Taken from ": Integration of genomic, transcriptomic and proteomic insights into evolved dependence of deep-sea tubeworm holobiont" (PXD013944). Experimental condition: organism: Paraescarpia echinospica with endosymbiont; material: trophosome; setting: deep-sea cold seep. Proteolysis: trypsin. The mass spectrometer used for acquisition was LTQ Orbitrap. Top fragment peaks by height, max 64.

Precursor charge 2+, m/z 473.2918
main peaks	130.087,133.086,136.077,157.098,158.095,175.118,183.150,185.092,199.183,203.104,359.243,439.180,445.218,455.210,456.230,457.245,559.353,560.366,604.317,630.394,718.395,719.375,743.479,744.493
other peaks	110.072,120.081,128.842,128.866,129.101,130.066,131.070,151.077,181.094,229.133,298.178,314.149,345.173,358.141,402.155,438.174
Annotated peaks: y1 +R 175.118, y3 +IA 359.243, y5 +SL 559.353, y6 +A 630.394, y7 +L 743.479, b2 +TT 203.104, y1-NH3 158.095, y2-NH3 229.133, b2-H2O 185.092, b3-H2O 298.178
Best candidate: TTLASLIAR, probability 0.99
Formula: C41H76N12O13
Calculated mass: 944.5655 Da
Precursor error: +3.8 ppm
Backbone bonds with an ion: 5 of 8
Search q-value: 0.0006
Neutral mass: 944.569 Da
Order not shown by the fragments: S5-L6, I7-A8